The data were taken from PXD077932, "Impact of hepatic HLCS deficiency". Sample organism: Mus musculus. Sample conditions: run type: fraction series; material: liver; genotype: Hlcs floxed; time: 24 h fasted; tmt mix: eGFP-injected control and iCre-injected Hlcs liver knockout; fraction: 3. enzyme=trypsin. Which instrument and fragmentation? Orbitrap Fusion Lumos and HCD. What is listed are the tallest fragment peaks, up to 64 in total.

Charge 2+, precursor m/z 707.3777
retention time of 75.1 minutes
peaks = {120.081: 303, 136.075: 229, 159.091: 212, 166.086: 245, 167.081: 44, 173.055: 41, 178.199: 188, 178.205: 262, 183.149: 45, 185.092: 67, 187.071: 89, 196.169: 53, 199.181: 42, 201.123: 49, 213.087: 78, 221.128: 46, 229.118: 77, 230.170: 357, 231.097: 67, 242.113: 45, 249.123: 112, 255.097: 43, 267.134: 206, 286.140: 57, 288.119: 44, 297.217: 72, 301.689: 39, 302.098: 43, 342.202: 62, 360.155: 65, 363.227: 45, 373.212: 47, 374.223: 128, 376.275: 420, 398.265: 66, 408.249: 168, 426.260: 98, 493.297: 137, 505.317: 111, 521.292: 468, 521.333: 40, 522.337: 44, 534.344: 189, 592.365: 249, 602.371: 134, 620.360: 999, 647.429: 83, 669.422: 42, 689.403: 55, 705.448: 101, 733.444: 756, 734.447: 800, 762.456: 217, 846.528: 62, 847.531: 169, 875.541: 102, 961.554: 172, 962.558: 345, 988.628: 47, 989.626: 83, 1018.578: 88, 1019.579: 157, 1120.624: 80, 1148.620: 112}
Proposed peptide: (+229.16)-GSFVLLDGETF
Assignment confidence: 0.99
Modified residues: a TMT 6/10/11-plex tag on the N-terminus
Chemical formula: C63[13C]4H101N12[15N]O20
Calculated mass: 1412.7390 Da
Bond coverage: 9 of 10
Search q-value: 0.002
Neutral mass: 1412.741 Da
Termini: one end was not made by the enzyme
Fragment matches:
mz,ion
120.081,imm F
166.086,y1
230.170,tag ion
249.123,y2-H2O
267.134,y2
286.140,LDG internal
288.119,GET internal
302.098,DGE internal
342.202,LLD internal
374.223,b2
493.297,a3
521.292,b3
592.365,a4
620.360,b4
705.448,a5
733.444,b5
846.528,b6
961.554,b7
1018.578,b8